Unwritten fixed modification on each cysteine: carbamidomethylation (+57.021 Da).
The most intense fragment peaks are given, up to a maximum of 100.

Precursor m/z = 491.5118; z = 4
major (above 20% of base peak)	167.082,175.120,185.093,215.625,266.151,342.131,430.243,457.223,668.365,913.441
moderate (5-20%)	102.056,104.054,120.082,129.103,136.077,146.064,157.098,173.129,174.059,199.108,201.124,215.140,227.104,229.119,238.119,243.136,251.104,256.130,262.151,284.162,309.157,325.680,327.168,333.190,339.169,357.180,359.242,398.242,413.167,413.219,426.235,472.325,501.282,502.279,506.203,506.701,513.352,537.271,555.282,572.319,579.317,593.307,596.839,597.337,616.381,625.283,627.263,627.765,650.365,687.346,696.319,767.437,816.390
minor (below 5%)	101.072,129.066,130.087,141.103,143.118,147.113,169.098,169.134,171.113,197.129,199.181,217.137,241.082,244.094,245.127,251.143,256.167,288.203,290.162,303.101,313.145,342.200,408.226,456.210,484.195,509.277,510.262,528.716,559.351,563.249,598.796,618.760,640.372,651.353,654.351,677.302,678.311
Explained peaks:
| m/z | ion |
|---|---|
| 175.120 | y1 |
| 262.151 | y2 |
| 333.190 | y3 |
| 430.243 | y4 |
| 215.625 | y4²⁺ |
| 501.282 | y5 |
| 251.143 | y5²⁺ |
| 572.319 | y6 |
| 687.346 | y7 |
| 816.390 | y8 |
| 913.441 | y9 |
| 457.223 | y9²⁺ |
| 598.796 | y12²⁺ |
| 229.119 | b2 |
| 342.200 | b3 |
| 668.365 | b7 |
| 767.437 | b8 |
| 245.127 | y2-NH3 |
| 413.219 | y4-NH3 |
| 579.317 | b6-H2O |
| 201.124 | a2 |
| 640.372 | a7 |
| 141.103 | internal AP-CO |
| 143.118 | internal AV-CO |
| 157.098 | internal PS-CO |
| 167.082 | internal PS-H2O |
| 169.098 | internal AP |
| 169.134 | internal VP-CO |
| 171.113 | internal AV |
| 185.093 | internal PS |
| 197.129 | internal VP |
| 199.108 | internal PE-CO |
| 215.140 | internal EL-CO |
| 227.104 | internal PE |
| 238.119 | internal PGT-H2O |
| 243.136 | internal EL |
| 256.130 | internal PGT |
| 266.151 | internal VPS-H2O |
| 284.162 | internal VPS |
| 327.168 | internal PGTA |
| 342.131 | internal PED |
| 413.167 | internal PEDA |
| 426.235 | internal PGTAV |
| 510.262 | internal PSVPE |
| 625.283 | internal PSVPED |
| 102.056 | immonium E |
Candidates:
1) VELPGTAVPSVPEDAAPASR (prob. 99%)
PTMs: none; Monoisotopic mass: 1962.0058 Da; Explained intensity: 65%; Bonds covered: 13 of 19; Precursor neutral mass: 1962.018 Da

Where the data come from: The sample was sourced from Homo sapiens. FFPE tissue microdissection, protein extraction, digestion, LC-MS/MS on Q Exactive; total protein approach quantification. Conditions of this sample: material: colorectal tissue, microdissected cells (FFPE); clinical group: adenoma. The protease here was trypsin. Peptide fragmentation: HCD.